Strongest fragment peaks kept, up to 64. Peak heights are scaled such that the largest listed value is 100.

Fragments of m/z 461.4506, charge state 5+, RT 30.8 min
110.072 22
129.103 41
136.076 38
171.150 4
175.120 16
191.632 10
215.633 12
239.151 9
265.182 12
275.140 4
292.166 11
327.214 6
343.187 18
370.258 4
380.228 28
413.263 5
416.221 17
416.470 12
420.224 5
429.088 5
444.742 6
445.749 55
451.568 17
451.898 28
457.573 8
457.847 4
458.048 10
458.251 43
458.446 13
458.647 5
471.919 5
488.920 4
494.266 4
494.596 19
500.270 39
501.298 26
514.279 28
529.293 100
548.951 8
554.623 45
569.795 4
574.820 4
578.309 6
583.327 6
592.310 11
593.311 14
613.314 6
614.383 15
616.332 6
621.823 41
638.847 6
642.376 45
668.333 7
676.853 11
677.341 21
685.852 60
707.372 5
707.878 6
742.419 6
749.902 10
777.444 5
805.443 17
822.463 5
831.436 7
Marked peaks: [(175.120, "y(1) +R"), (265.182, "y(4)^2 +VVR"), (380.228, "y(6)^2 +TE"), (445.749, "y(7)^2 +M"), (514.279, "y(8)^2 +H"), (343.187, "y(8)^3"), (578.309, "y(9)^2 +Q"), (621.823, "y(10)^2 +S"), (685.852, "y(11)^2 +Q"), (457.573, "y(11)^3"), (749.902, "y(12)^2 +K"), (500.270, "y(12)^3"), (831.436, "y(13)^2 +Y"), (554.623, "y(13)^3"), (327.214, "b(3) +VRA"), (458.251, "b(4) +M"), (529.293, "b(5) +A"), (642.376, "b(6) +I"), (805.443, "b(7) +Y"), (574.820, "b(10)^2 +KQS"), (638.847, "b(11)^2 +Q"), (707.372, "b(12)^2 +H"), (471.919, "b(12)^3"), (413.263, "y(3)-17"), (742.419, "y(6)-17"), (569.795, "y(9)-17^2"), (613.314, "y(10)-17^2"), (676.853, "y(11)-18^2"), (677.341, "y(11)-17^2"), (239.151, "b(2)-17"), (501.298, "a(5)"), (614.383, "a(6)"), (777.444, "a(7)"), (457.847, "parent-18^5"), (458.048, "parent-17^5"), (292.166, "int(YK)"), (420.224, "int(YKQ)"), (110.072, "imm H"), (136.076, "imm Y"), (707.878, "b(12)^2 M+1")]
Best match: VRAMAIYKQSQHMTEVVRR
Confidence: 0.99
Calculated mass: 2302.2151 Da; Precursor error: +0.7 ppm; Intensity explained: 76%; Cleavages seen: 13 of 18; Species: Homo sapiens; Precursor neutral mass: 2302.217 Da

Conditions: In terms of species, the sample is from Homo sapiens. Protease: trypsin. Ions fragmented via HCD.